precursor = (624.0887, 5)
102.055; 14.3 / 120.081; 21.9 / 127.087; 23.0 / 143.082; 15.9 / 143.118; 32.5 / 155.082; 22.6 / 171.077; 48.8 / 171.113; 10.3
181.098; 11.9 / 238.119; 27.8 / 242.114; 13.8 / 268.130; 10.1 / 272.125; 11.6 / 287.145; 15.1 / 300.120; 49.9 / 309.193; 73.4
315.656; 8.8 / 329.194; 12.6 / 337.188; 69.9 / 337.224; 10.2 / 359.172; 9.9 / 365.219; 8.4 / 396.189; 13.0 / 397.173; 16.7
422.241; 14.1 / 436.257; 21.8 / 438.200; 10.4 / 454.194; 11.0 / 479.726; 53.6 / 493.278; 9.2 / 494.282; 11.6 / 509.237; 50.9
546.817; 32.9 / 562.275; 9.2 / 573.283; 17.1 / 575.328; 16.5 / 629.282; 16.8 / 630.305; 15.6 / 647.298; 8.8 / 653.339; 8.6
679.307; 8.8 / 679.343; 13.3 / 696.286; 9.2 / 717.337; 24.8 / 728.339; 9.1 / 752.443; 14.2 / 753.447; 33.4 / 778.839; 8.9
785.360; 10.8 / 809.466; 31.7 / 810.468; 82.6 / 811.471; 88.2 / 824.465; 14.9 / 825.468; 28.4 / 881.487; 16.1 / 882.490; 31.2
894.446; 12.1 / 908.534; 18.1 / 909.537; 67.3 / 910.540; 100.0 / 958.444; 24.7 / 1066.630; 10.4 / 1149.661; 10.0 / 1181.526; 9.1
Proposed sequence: GLP[Oxidation]GPP[Oxidation]GAP[Oxidation]GPQGFQGPP[Oxidation]GEP[Oxidation]GEP[Oxidation]GASGPM[Oxidation]GPR
ID confidence: 35%
Next best: something else, probability 65%
Precursor neutral mass: 3115.407 Da
Fragment annotation: 329.194 [y(3)]; 573.283 [y(5)]; 287.145 [y(5)²⁺]; 630.305 [y(6)]; 315.656 [y(6)²⁺]; 717.337 [y(7)]; 359.172 [y(7)²⁺]; 958.444 [y(10)]; 479.726 [y(10)²⁺]; 629.282 [y(13)²⁺]; 778.839 [y(16)²⁺]; 171.113 [b(2)]; 679.343 [b(8)]; 653.339 [y(7)-CH4SO]; 894.446 [y(10)-CH4SO]; 143.118 [a(2)]; 102.055 [imm E]; 120.081 [imm F]

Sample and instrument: The digesting enzyme was trypsin. Instrument = Orbitrap Exploris 480; fragmentation = HCD.